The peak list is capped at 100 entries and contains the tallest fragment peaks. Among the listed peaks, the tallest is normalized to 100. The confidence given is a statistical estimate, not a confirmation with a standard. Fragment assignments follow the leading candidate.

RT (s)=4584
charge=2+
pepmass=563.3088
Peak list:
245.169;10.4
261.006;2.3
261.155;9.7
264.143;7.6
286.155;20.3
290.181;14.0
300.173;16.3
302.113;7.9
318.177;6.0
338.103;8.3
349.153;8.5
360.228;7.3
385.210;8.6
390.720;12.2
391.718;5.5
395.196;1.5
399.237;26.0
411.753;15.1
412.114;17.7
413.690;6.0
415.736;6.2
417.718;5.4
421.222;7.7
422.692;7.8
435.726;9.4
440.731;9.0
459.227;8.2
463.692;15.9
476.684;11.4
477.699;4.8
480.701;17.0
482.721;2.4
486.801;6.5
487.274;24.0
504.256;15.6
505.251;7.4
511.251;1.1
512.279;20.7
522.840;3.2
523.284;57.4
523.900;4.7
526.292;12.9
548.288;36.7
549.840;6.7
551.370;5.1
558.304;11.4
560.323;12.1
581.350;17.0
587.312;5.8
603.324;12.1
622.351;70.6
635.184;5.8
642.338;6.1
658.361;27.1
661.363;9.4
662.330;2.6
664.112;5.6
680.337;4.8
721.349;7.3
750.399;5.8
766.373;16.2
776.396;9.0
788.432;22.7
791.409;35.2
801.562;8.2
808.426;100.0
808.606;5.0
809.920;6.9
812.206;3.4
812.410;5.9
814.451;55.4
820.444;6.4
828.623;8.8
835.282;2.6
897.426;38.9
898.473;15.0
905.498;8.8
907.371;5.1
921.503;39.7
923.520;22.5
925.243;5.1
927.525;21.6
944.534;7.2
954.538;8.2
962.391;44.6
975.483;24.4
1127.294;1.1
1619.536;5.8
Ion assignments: 261.155 -> y2, 360.228 -> y3, 523.284 -> y4, 622.351 -> y5, 808.426 -> y6, 921.503 -> y7, 318.177 -> b2, 504.256 -> b3, 603.324 -> b4, 766.373 -> b5, 791.409 -> y6-NH3, 300.173 -> b2-H2O, 290.181 -> a2, 399.237 -> int. LWV
Leading candidate: (+57.02)-FLWVYVNK - 85%
Modified residues: carbamidomethylation on the N-terminus
Formula: C57H80N12O12
Bond coverage: 6 of 7
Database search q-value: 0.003

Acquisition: Cleavage enzyme: trypsin. Acquired on timsTOF Pro.